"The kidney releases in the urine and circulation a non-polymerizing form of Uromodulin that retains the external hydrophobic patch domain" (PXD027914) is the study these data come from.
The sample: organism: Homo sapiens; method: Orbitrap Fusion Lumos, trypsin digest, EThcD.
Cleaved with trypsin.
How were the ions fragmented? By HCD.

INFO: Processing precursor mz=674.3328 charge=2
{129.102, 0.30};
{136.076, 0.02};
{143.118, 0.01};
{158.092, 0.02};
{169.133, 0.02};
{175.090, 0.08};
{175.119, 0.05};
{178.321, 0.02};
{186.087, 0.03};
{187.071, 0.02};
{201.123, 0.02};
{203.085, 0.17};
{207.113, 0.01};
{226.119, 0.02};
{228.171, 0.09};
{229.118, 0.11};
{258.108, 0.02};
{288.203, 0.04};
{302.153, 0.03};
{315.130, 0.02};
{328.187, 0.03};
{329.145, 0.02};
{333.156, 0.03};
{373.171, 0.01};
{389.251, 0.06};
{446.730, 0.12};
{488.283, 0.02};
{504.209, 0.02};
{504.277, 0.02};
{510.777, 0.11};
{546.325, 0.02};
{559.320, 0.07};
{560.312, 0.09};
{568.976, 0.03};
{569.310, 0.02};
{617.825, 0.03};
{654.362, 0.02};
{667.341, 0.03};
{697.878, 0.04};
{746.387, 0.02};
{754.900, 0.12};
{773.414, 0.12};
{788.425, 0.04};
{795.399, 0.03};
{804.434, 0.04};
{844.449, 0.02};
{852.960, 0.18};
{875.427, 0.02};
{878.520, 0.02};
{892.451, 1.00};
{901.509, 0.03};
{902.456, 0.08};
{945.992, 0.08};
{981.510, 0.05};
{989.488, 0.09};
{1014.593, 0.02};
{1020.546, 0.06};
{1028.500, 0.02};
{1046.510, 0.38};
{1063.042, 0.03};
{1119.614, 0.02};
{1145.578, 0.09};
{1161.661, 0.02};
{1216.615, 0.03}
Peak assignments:
  158.092 y1-17
  175.090 a2
  175.119 y1
  203.085 b2
  258.108 int. DAA
  288.203 y2
  302.153 b3
  373.171 int. VGSE
  488.283 y4
  559.320 y5
  773.414 y7
  902.456 y8
  989.488 y9
  1028.500 y10-18
  1046.510 y10
  1145.578 y11
  1216.615 y12
Sequences that fit:
1. MAVGSEVDAAELR (secure)
Modified residues: none; Chemical formula: C55H94N16O21S; Monoisotopic mass: 1346.6500 Da; Precursor error: +0.8 ppm; Intensity explained: 30%; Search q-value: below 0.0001; Neutral mass: 1346.651 Da